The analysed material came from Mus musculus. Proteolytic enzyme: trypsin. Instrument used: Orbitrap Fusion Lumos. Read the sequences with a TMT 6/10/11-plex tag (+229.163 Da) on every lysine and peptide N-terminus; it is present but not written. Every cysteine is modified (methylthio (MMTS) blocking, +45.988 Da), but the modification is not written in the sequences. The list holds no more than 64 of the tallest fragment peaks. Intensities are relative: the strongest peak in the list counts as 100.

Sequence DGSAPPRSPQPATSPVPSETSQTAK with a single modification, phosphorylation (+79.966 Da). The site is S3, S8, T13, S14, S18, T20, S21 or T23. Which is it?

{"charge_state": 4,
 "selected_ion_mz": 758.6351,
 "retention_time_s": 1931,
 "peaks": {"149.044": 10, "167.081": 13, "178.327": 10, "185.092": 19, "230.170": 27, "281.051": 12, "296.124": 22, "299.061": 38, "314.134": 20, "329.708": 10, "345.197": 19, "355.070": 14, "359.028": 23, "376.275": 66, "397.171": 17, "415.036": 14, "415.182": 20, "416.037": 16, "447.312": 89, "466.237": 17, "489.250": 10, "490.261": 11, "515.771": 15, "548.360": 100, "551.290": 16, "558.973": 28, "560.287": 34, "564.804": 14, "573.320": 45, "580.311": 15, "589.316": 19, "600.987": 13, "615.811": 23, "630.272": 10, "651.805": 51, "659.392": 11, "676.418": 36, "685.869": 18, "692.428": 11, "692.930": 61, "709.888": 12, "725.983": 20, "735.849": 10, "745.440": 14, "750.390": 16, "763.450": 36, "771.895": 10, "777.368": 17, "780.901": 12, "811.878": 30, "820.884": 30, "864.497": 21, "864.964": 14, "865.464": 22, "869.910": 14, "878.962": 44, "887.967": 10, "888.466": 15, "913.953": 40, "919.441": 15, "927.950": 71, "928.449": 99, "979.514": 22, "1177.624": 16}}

Take b3 at 489.250 and b4 at 560.287: this evidence fits S8 and not S3. ion(s): b10^2 at 651.805, b12^2 at 735.849 and y15^2 at 865.464 | fits: S8 | does not fit: T13. Compatible with b10^2 at 651.805, b12^2 at 735.849 and y15^2 at 865.464: S8. Not compatible: S14. S8 carries the modification: DGSAPPRS[Phospho]PQPATSPVPSETSQTAK.

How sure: 99%
Peak identities: 167.08 is internal SP-18, 185.09 is internal SP, 230.17 is cleaved tag, 296.12 is internal PSE-18, 314.13 is internal PSE, 329.71 is y4-18^2, 345.20 is b1, 376.28 is y1, 415.18 is internal PSET, 447.31 is y2, 489.25 is b3, 490.26 is b8-98^2, 548.36 is y3, 560.29 is b4, 580.31 is y9-18^2, 589.32 is y9^2, 630.27 is internal PSETSQ, 651.81 is b10^2, 659.39 is y4-17, 676.42 is y4, 735.85 is b12^2, 745.44 is y5-18, 763.45 is y5, 777.37 is b13-18^2, 780.90 is b14-98^2, 820.88 is b14-18^2, 864.50 is y6, 865.46 is y15^2, 869.91 is b15-17^2, 878.96 is b16-98^2, 919.44 is b16-17^2, 927.95 is b16^2, 928.45 is b16^2 iso1, 979.51 is b8-98, 1177.62 is y9